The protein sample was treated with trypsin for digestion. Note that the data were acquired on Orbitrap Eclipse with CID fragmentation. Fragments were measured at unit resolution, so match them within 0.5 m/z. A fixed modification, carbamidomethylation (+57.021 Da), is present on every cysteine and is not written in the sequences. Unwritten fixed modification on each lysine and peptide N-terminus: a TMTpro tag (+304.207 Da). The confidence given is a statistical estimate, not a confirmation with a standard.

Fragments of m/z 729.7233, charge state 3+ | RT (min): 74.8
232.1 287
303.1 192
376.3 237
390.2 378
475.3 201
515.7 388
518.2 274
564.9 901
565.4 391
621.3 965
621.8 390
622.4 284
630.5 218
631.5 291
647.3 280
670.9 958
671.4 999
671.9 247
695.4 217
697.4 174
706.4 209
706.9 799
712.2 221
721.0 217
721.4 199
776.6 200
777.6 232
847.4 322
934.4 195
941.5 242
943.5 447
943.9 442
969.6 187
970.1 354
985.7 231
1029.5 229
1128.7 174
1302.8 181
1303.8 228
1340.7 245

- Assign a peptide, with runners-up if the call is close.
  AGELPEGAVLVAEEQSAGR (prob. 0.99)

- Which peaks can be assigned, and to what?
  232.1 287 y2
303.1 192 y3
376.3 237 b1
390.2 378 y4
475.3 201 ?
515.7 388 ?
518.2 274 y5
564.9 901 b9 2+
565.4 391 ?
621.3 965 b10 2+
621.8 390 ?
622.4 284 ?
630.5 218 ?
631.5 291 ?
647.3 280 y6
670.9 958 b11 2+
671.4 999 ?
671.9 247 ?
695.4 217 ?
697.4 174 b12-H2O 2+
706.4 209 ?
706.9 799 b12 2+
712.2 221 ?
721.0 217 ?
721.4 199 ?
776.6 200 ?
777.6 232 ?
847.4 322 y8
934.4 195 b16-H2O 2+ or b16-NH3 2+
941.5 242 ?
943.5 447 b16 2+
943.9 442 ?
969.6 187 b17-H2O 2+
970.1 354 ?
985.7 231 ?
1029.5 229 b8
1128.7 174 b9
1302.8 181 ?
1303.8 228 ?
1340.7 245 b11

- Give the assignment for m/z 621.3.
  Ion b10 2+ is the peak at m/z 621.3: the first 10 residues (AGELPEGAVL), charge 2+.